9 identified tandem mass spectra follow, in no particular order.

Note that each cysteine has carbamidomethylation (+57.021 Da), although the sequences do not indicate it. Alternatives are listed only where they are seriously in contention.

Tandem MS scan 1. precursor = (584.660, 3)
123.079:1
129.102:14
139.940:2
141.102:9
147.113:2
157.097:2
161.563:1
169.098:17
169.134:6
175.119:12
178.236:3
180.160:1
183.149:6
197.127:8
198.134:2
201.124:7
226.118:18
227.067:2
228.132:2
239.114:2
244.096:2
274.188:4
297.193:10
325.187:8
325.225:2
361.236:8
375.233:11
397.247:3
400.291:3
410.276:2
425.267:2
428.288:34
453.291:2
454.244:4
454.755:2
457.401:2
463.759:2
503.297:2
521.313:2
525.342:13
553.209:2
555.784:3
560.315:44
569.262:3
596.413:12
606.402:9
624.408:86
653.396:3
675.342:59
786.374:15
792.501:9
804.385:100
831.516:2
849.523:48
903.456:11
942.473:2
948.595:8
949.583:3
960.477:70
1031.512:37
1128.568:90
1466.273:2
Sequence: KVTVPVPAGVEDGQTVR - 99%
Theoretical neutral mass: 1750.9577 Da | Neutral mass: 1750.958 Da
Explained peaks: 175.119 y1 | 274.188 y2 | 375.233 y3 | 503.297 y4 | 560.315 y5 | 675.342 y6 | 804.385 y7 | 903.456 y8 | 960.477 y9 | 1031.512 y10 | 1128.568 y11 | 428.288 b4 | 525.342 b5 | 624.408 b6 | 361.236 b7++ | 792.501 b8 | 849.523 b9 | 425.267 b9++ | 948.595 b10 | 786.374 y7-H2O | 942.473 y9-H2O | 555.784 y11-H2O++ | 410.276 b4-H2O | 606.402 b6-H2O | 831.516 b9-H2O | 400.291 a4 | 596.413 a6 | 129.102 internal-GV-CO | 141.102 internal-PA-CO | 157.097 internal-GV | 169.098 internal-PA | 169.134 internal-VP-CO | 197.127 internal-VP | 201.124 internal-VT | 226.118 internal-PAG | 325.187 internal-VPAG | 397.247 internal-VTVP | 521.313 internal-PVPAGV | 569.262 internal-PAGVED

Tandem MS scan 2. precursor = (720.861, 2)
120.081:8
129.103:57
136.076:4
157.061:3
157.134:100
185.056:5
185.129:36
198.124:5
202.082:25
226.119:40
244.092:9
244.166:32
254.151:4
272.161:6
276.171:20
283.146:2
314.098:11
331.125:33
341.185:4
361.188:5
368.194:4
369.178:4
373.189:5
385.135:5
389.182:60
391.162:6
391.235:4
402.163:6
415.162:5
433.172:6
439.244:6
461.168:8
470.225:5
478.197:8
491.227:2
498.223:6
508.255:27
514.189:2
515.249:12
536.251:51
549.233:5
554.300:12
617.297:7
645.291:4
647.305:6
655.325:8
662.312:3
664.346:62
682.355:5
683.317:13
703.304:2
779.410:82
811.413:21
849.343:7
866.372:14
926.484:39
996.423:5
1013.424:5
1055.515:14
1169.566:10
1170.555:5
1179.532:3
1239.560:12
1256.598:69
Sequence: AISNEFPQYFKP - 99%
Theoretical neutral mass: 1439.7085 Da | Neutral mass: 1439.707 Da
Explained peaks: 244.166 y2 | 391.235 y3 | 554.300 y4 | 682.355 y5 | 779.410 y6 | 926.484 y7 | 1055.515 y8 | 1169.566 y9 | 1256.598 y10 | 185.129 b2 | 272.161 b3 | 515.249 b5 | 662.312 b6 | 254.151 b3-H2O | 368.194 b4-H2O | 369.178 b4-NH3 | 498.223 b5-NH3 | 645.291 b6-NH3 | 157.134 a2 | 198.124 internal-PQ-CO | 202.082 internal-SN | 226.119 internal-PQ | 244.092 internal-NE | 276.171 internal-FK | 331.125 internal-SNE | 373.189 internal-FPQ | 389.182 internal-PQY | 391.162 internal-NEF | 478.197 internal-SNEF | 536.251 internal-FPQY | 664.346 internal-PQYFK | 120.081 imm(F) | 136.076 imm(Y)

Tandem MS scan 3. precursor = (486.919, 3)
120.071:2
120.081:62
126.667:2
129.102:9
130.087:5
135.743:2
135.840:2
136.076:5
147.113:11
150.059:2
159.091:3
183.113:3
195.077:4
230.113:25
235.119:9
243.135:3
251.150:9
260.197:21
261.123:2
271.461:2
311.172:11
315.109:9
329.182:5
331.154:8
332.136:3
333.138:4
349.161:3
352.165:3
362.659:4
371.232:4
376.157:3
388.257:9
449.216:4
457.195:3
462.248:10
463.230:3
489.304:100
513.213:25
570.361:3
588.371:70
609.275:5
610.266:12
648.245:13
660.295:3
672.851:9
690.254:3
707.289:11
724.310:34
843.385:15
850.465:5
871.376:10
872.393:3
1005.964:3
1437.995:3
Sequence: NPHLM(ox)DFVTQIK - 99%
Theoretical neutral mass: 1457.7337 Da | Neutral mass: 1457.735 Da
Explained peaks: 147.113 y1 | 260.197 y2 | 388.257 y3 | 489.304 y4 | 588.371 y5 | 850.465 y7 | 672.851 y11++ | 349.161 b3 | 462.248 b4 | 609.275 b5 | 724.310 b6 | 362.659 b6++ | 871.376 b7 | 129.102 y1-H2O | 130.087 y1-NH3 | 371.232 y3-NH3 | 570.361 y5-H2O | 195.077 b2-NH3 | 331.154 b3-H2O | 332.136 b3-NH3 | 707.289 b6-NH3 | 843.385 a7 | 230.113 internal-TQ | 235.119 internal-PH | 251.150 internal-HL | 311.172 internal-VTQ-H2O | 329.182 internal-VTQ | 513.213 internal-HLM(ox)D | 610.266 internal-PHLM(ox)D | 120.081 imm(F)

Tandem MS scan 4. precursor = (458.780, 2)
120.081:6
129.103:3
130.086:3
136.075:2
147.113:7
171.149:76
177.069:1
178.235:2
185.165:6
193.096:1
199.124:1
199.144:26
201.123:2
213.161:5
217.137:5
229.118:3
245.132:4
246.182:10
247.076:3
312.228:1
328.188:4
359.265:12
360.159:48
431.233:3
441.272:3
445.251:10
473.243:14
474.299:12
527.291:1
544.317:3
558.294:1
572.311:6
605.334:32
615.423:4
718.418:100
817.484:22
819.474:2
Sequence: VVIMDLVK - 99%
Theoretical neutral mass: 915.5463 Da | Neutral mass: 915.545 Da
Explained peaks: 147.113 y1 | 246.182 y2 | 359.265 y3 | 605.334 y5 | 718.418 y6 | 817.484 y7 | 199.144 b2 | 312.228 b3 | 558.294 b5 | 129.103 y1-H2O | 130.086 y1-NH3 | 171.149 a2 | 185.165 internal-VI-CO | 201.123 internal-DL-CO | 213.161 internal-VI | 217.137 internal-IM-CO | 229.118 internal-DL | 245.132 internal-IM | 247.076 internal-MD | 328.188 internal-DLV | 360.159 internal-IMD | 473.243 internal-IMDL

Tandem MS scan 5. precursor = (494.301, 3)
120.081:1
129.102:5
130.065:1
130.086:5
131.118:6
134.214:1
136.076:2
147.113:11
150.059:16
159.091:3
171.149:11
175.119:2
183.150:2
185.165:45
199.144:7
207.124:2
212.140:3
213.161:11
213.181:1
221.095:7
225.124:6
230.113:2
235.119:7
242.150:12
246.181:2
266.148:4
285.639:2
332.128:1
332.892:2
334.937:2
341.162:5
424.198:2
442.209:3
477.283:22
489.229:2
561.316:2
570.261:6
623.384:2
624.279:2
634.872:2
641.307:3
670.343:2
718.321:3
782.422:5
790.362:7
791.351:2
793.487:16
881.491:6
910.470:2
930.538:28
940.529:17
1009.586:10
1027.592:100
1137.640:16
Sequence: LVIQPHGITYLVK - 99%
Theoretical neutral mass: 1479.8813 Da | Neutral mass: 1479.881 Da
Explained peaks: 147.113 y1 | 246.181 y2 | 623.384 y5 | 793.487 y7 | 930.538 y8 | 1027.592 y9 | 634.872 y11++ | 213.161 b2 | 129.102 y1-H2O | 130.086 y1-NH3 | 1009.586 y9-H2O | 1137.640 y10-H2O | 185.165 a2 | 207.124 internal-PH-CO | 235.119 internal-PH | 242.150 internal-IQ | 136.076 imm(Y)

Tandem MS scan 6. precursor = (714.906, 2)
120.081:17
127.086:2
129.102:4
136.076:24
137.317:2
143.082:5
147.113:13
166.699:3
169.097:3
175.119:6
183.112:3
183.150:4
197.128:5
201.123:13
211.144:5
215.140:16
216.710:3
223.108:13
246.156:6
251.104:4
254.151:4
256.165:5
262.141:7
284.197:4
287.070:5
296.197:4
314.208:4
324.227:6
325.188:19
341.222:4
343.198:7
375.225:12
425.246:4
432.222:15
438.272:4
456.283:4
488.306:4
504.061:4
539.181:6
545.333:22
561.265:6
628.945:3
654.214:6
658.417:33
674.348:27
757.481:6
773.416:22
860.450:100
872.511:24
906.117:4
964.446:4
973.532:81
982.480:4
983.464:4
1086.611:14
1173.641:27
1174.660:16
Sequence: AALSLLSVLEGEAR - 99%
Theoretical neutral mass: 1427.7984 Da | Neutral mass: 1427.797 Da
Explained peaks: 175.119 y1 | 246.156 y2 | 432.222 y4 | 561.265 y5 | 674.348 y6 | 773.416 y7 | 860.450 y8 | 973.532 y9 | 1086.611 y10 | 1173.641 y11 | 143.082 b2 | 256.165 b3 | 343.198 b4 | 456.283 b5 | 325.188 b4-H2O | 438.272 b5-H2O | 183.112 internal-LS-H2O | 201.123 internal-LS | 296.197 internal-LSL-H2O | 314.208 internal-LSL

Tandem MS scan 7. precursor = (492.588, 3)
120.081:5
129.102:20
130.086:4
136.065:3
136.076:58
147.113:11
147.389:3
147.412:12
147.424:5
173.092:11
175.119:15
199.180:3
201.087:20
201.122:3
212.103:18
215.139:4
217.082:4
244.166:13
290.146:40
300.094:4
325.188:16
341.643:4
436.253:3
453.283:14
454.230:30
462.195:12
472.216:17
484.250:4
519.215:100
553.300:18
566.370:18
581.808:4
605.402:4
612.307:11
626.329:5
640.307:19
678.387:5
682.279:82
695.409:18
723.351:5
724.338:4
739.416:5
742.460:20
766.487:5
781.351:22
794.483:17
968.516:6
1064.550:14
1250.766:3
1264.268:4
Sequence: KIPNIEVYGGDDR - 99%
Theoretical neutral mass: 1474.7416 Da | Neutral mass: 1474.742 Da
Explained peaks: 175.119 y1 | 290.146 y2 | 462.195 y4 | 519.215 y5 | 682.279 y6 | 341.643 y6++ | 781.351 y7 | 453.283 b4 | 566.370 b5 | 695.409 b6 | 794.483 b7 | 436.253 b4-NH3 | 678.387 b6-NH3 | 766.487 a7 | 212.103 internal-PN | 325.188 internal-IPN | 454.230 internal-PNIE | 553.300 internal-PNIEV | 136.076 imm(Y)

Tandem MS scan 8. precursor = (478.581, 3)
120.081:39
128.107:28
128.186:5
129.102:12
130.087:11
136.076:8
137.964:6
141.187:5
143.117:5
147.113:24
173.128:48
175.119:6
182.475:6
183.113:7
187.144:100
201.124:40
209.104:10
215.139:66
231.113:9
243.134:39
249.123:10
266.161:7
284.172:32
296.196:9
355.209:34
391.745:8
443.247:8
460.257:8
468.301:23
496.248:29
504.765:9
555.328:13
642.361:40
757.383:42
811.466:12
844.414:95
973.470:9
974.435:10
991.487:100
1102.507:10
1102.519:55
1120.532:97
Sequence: VTIEFSDSSIAHK - 99%
Theoretical neutral mass: 1432.7198 Da | Neutral mass: 1432.721 Da
Explained peaks: 147.113 y1 | 284.172 y2 | 355.209 y3 | 468.301 y4 | 555.328 y5 | 642.361 y6 | 757.383 y7 | 844.414 y8 | 991.487 y9 | 496.248 y9++ | 1120.532 y10 | 201.124 b2 | 443.247 b4 | 129.102 y1-H2O | 130.087 y1-NH3 | 266.161 y2-H2O | 973.470 y9-H2O | 1102.519 y10-H2O | 183.113 b2-H2O | 296.196 b3-H2O | 173.128 a2 | 187.144 internal-TI-CO | 209.104 internal-AH | 215.139 internal-TI | 243.134 internal-IE | 120.081 imm(F)

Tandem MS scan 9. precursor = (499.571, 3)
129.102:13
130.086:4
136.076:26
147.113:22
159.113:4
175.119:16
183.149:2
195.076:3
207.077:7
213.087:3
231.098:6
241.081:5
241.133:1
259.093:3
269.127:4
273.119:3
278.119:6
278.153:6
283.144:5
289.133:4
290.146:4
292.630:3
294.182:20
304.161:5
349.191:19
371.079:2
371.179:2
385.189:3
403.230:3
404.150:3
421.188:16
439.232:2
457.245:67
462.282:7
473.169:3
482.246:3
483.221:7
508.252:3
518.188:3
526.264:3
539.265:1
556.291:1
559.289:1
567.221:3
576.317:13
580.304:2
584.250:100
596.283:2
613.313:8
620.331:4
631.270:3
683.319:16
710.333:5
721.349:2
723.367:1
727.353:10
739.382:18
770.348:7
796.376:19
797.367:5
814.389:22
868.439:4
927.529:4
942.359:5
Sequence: KCPLGGNSVYMDR - 99%
Theoretical neutral mass: 1495.6912 Da | Neutral mass: 1495.691 Da
Explained peaks: 175.119 y1 | 290.146 y2 | 421.188 y3 | 584.250 y4 | 292.630 y4++ | 683.319 y5 | 770.348 y6 | 371.179 y10+++ | 289.133 b2 | 556.291 b5 | 613.313 b6 | 727.353 b7 | 814.389 b8 | 273.119 y2-NH3 | 567.221 y4-NH3 | 482.246 b4-NH3 | 241.133 b4-H2O++ | 539.265 b5-NH3 | 596.283 b6-NH3 | 710.333 b7-NH3 | 796.376 b8-H2O | 797.367 b8-NH3 | 439.232 internal-PLGGN | 526.264 internal-PLGGNS | 136.076 imm(Y)

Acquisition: The study covers Spodoptera frugiperda and Trichoplusia ni. Cell pellets lysed by sonication in RapiGest, reduced/alkylated, TCA precipitated, LysC/trypsin digested, HLB desalted, offline high-pH RP fractionation into 10 pooled fractions; nanoLC-MS/MS DDA HCD on Orbitrap Fusion Lumos. The protein sample was treated with trypsin for digestion. Fragment m/z values are singly charged equivalents where a charge could be assigned, and as recorded otherwise.